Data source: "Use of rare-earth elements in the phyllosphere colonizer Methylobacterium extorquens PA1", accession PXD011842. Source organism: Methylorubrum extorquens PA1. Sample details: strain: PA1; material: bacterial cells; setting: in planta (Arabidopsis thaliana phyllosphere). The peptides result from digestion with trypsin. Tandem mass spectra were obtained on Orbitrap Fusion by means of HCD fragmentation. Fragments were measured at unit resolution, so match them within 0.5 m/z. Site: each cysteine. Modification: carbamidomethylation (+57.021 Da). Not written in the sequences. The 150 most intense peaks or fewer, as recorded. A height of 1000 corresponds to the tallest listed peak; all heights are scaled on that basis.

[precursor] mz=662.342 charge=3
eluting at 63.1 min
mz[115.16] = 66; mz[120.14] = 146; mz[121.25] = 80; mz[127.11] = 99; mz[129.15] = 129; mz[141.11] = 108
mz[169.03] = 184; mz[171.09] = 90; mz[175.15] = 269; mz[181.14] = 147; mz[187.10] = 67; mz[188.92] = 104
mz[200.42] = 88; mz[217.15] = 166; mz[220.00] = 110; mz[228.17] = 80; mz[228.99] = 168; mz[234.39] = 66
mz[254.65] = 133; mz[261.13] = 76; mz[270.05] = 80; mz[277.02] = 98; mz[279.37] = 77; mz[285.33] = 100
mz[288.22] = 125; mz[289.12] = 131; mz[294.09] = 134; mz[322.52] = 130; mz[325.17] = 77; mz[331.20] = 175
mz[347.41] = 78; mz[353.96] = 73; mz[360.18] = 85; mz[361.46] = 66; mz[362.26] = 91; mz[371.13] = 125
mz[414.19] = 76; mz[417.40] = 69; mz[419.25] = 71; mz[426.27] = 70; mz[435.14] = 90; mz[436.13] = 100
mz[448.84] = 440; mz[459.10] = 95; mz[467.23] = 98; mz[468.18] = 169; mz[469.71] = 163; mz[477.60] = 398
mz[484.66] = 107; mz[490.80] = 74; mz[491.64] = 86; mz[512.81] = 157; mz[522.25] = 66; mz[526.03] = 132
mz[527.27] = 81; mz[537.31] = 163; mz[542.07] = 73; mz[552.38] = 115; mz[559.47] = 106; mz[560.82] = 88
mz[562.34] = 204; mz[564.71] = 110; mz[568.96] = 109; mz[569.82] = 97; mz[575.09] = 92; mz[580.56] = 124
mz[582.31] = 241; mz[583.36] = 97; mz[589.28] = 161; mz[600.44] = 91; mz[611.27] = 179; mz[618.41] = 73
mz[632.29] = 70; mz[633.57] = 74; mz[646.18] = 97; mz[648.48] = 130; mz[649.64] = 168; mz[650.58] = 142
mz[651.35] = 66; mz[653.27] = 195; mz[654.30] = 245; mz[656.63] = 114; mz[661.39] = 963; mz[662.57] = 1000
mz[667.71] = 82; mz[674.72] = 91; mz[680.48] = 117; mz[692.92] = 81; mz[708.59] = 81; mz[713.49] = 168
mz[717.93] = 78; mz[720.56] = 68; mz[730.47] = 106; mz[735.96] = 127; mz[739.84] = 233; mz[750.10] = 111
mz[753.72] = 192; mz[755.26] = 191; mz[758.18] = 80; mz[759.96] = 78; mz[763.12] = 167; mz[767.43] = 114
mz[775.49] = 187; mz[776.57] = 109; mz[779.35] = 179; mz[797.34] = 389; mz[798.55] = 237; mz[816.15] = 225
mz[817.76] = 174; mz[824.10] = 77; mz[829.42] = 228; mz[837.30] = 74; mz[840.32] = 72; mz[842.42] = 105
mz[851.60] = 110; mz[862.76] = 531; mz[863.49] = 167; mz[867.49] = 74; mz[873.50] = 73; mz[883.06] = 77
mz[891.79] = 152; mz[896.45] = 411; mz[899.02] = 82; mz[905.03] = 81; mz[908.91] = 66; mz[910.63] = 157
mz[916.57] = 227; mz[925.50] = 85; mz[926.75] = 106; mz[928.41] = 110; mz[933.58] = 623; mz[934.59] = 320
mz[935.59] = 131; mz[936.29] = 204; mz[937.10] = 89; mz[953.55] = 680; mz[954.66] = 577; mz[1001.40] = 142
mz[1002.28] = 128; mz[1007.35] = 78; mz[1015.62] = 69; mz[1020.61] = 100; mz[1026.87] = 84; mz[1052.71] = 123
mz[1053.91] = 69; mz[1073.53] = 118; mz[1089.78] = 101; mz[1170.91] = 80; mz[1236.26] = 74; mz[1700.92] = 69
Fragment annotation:
y1+	175.15
y2+	288.22
y6+	775.49
y8+	933.58
b5++	285.33
b7+	797.34
b8+	896.45
b8++	448.84
b9+	953.55
b9++	477.60
b11++	562.34
a4+	426.27
imm F	120.14
y6+ M+1	776.57
y8+ M+1	934.59
Candidate: EARPDIDVGVASNPEFLR
Assignment confidence: secure, 99%
Competing matches: none in contention
Modified residues: none
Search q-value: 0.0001
Measured neutral mass: 1984.004 Da
Residues whose order the peaks leave open: E1-D5, I6-D7, N13-F16